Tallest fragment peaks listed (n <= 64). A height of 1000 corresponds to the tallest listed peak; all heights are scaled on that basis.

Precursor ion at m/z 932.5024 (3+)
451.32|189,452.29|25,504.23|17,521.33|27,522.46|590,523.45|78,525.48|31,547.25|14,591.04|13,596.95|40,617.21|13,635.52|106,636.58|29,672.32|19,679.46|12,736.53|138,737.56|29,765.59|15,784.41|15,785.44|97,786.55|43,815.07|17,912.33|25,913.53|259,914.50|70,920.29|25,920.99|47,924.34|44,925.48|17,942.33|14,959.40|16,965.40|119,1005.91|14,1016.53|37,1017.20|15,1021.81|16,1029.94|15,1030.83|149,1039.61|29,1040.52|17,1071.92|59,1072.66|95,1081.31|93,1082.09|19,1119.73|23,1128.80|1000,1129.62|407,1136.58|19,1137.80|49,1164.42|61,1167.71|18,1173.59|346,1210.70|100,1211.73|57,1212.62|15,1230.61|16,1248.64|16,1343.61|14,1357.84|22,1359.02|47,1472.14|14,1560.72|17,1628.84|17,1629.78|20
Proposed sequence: [+304.2071]-GYFIQPTVFGDVQDGMTIAK[+304.2071]
How sure: 99%
Modified residues: a TMTpro tag on the N-terminus and a TMTpro tag on K20
Mass error: -0.3 ppm
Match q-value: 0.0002
Protein match: Aldehyde dehydrogenase, mitochondrial (ALDH2, P05091)
Location: 395-414
Measured neutral mass: 2794.485 Da
Order not fixed by the main ion series: G1-Y2, F3-I4, P6-V8, G10-V12, D14-G15
Explained peaks: 451.32 -> y1, 452.29 -> y1 13C, 522.46 -> y2, 523.45 -> y2 13C, 525.48 -> b2, 635.52 -> y3, 636.58 -> y3 13C, 736.53 -> y4, 737.56 -> y4 13C, 785.44 -> b4, 786.55 -> b4 13C, 913.53 -> b5, 914.50 -> b5 13C, 965.40 -> b15^2, 1030.83 -> b16^2, 1039.61 -> y7, 1040.52 -> y7 13C, 1081.31 -> b17^2, 1128.80 -> b18-H2O^2, 1137.80 -> b18^2, 1173.59 -> b19^2, 1210.70 -> b8, 1211.73 -> b8 13C, 1357.84 -> b9, 1628.84 -> b12, 1629.78 -> b12 13C

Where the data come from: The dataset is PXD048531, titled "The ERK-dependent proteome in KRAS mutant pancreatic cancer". Species: Homo sapiens. Proteins were digested with trypsin. Mass spectrometer: Orbitrap Fusion Lumos. Fragmentation method: CID. Fragments were measured at unit resolution, so match them within 0.5 m/z.